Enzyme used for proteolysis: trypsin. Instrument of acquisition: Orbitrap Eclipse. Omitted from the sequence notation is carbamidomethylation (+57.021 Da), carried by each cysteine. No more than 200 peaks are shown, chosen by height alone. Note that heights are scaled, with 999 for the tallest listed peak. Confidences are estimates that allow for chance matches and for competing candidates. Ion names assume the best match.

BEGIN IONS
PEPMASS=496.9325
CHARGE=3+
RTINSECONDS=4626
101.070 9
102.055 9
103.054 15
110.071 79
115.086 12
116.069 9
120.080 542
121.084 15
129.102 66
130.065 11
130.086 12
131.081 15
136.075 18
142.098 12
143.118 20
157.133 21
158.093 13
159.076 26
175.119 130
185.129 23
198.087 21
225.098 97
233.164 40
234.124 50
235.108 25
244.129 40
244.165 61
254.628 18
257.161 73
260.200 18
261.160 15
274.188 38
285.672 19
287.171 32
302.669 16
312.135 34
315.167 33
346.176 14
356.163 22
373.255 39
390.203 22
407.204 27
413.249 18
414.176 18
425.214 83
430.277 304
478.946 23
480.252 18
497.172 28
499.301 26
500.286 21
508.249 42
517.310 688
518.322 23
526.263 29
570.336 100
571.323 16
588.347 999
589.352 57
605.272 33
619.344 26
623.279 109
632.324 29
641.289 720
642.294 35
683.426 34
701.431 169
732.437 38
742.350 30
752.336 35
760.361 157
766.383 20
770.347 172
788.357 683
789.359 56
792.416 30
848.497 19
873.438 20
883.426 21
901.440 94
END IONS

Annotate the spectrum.
175.119 [y1 +R] | 274.188 [y2 +V] | 373.255 [y3 +V] | 430.277 [y4 +G] | 517.310 [y5 +S] | 588.347 [y6 +A] | 701.431 [y7 +L] | 848.497 [y8 +F] | 225.098 [b2 +HS] | 312.135 [b3 +S] | 425.214 [b4 +L] | 526.263 [b5 +T] | 641.289 [b6 +D] | 788.357 [b7 +F] | 901.440 [b8 +L] | 158.093 [y1-NH3] | 257.161 [y2-NH3] | 413.249 [y4-NH3] | 499.301 [y5-H2O] | 500.286 [y5-NH3] | 570.336 [y6-H2O] | 571.323 [y6-NH3] | 285.672 [y6-H2O^2] | 683.426 [y7-H2O] | 407.204 [b4-H2O] | 508.249 [b5-H2O] | 254.628 [b5-H2O^2] | 623.279 [b6-H2O] | 770.347 [b7-H2O] | 883.426 [b8-H2O] | 760.361 [a7] | 131.081 [int AS-CO] | 157.133 [int LA-CO] | 159.076 [int AS] | 185.129 [int LA] | 233.164 [int FL-CO] | 244.129 [int SGV] | 261.160 [int FL] | 315.167 [int ASGV] | 110.071 [H immonium] | 120.080 [F immonium] | 121.084 [F immonium 13C] | 589.352 [y6 13C] | 642.294 [b6 13C] | 789.359 [b7 13C]

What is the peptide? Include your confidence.
HSSLTDFLASGVVR
Confidence in the match: almost certain, 99%
Lower-ranked matches: nothing close